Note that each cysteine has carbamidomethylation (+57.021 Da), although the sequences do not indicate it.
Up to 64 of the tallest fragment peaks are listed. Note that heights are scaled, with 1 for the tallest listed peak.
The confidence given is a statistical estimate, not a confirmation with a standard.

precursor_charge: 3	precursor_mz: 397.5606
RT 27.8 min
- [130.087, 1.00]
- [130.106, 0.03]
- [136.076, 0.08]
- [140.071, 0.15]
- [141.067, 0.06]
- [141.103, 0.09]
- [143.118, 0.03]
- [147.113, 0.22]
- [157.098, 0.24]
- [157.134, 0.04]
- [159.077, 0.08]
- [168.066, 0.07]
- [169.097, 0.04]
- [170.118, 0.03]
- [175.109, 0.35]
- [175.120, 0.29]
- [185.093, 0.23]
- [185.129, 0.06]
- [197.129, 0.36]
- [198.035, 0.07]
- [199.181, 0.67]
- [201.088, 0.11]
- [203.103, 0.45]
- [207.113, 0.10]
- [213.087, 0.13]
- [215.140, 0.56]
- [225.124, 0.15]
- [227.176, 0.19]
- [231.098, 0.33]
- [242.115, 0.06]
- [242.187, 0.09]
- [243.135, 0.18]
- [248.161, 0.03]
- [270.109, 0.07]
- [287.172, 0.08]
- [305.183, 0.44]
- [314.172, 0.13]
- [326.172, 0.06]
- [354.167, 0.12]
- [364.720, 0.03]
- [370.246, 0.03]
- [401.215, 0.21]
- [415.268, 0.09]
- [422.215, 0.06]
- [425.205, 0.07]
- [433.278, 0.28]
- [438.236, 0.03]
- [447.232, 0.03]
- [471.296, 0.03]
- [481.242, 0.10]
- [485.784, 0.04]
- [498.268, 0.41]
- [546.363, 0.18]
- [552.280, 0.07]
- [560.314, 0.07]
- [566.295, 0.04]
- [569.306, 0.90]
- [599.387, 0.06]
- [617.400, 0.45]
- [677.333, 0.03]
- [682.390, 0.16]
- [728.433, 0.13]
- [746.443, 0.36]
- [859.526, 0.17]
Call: TTELEALKGTK (confidence 99%)
Modifications: none
Formula: C51H91N13O19
Error: +3.8 ppm
Cleavages seen: 9 of 10
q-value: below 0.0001
Protein match: Neurofilament heavy polypeptide (NEFH, A0A9L0T7X1)
Protein positions: 329-339
Taxon: Equus caballus
Peak assignments: y1-NH3 (130.09); b2 (203.10); y6 (617.40); y3 (305.18); y7 (746.44); a2 (175.11); y4 (433.28); b2-H2O (185.09); y1 (147.11); y5 (546.36); y8 (859.53); internal LEA (314.17); y7-H2O (728.43); y4-H2O (415.27); y3-H2O (287.17); y6-H2O (599.39); y9-H2O²⁺ (485.78); y2 (248.16); y7-H2O²⁺ (364.72); internal ALKG (370.25)
Probable second peptide in the scan: IIAPPER, 2+, precursor 398.24. Ions: y1 (175.12); b2 (227.18); y3 (401.22); y4 (498.27); y5 (569.31); y6 (682.39)

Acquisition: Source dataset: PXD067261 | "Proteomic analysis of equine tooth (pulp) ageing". The origin of the sample is Equus caballus. The sample: material: dental pulp of cheek tooth; extract: guanidine hydrochloride extract. Digested with trypsin. The instrument used was Q Exactive HF.